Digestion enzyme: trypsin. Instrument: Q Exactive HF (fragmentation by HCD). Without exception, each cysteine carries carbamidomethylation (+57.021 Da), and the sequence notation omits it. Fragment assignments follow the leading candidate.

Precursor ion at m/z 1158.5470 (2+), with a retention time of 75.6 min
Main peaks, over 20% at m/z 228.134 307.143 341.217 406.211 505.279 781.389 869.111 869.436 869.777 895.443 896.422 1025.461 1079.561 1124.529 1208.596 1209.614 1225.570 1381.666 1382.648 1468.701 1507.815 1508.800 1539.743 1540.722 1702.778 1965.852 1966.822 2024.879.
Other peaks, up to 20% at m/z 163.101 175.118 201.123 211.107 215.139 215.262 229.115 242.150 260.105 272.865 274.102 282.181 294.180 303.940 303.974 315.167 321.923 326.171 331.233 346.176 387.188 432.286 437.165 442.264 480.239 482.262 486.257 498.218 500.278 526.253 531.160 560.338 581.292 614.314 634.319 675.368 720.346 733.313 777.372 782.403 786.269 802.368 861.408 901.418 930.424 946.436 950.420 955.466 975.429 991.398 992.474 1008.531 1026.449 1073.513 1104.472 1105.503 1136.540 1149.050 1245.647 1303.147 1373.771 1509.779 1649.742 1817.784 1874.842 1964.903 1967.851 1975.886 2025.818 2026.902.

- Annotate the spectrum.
  307.143 y2 +CK, 406.211 y3 +V, 505.279 y4 +V, 634.319 y5 +E, 781.389 y6 +F, 896.422 y7 +D, 1025.461 y8 +E, 1124.529 y9 +V, 1225.570 y10 +T, 1381.666 y12 +GV, 1468.701 y13 +S, 1539.743 y14 +A, 1702.778 y15 +Y, 1874.842 y17 +GD, 1975.886 y18 +T, 228.134 b2 +VQ, 341.217 b3 +I, 442.264 b4 +T, 614.314 b6 +GD, 777.372 b7 +Y, 992.474 b10 +ASG, 211.107 b2-NH3, 482.262 b5-NH3, 975.429 b10-NH3, 1073.513 b11-H2O, 201.123 int VT, 215.139 int IT, 229.115 int VE, 242.150 int QI, 260.105 int VC, 274.102 int TGD, 315.167 int ASGV, 387.188 int ITGD, 437.165 int TGDY

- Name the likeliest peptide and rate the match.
  VQITGDYASGVTVEDFEVVCK
Chance of being right: 0.90
Other contenders: n/a

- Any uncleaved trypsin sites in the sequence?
  Zero.

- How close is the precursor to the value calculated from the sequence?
  The mass error is -8.5 ppm, as the calculated m/z is 1158.5568.

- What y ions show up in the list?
  y2, y3, y4, y5, y6, y7, y8, y9, y10, y12, y13, y14, y15, y17 and y18.

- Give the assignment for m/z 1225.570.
  The signal at m/z 1225.570 corresponds to y10, namely the last 10 residues (TVEDFEVVCK), charge 1+.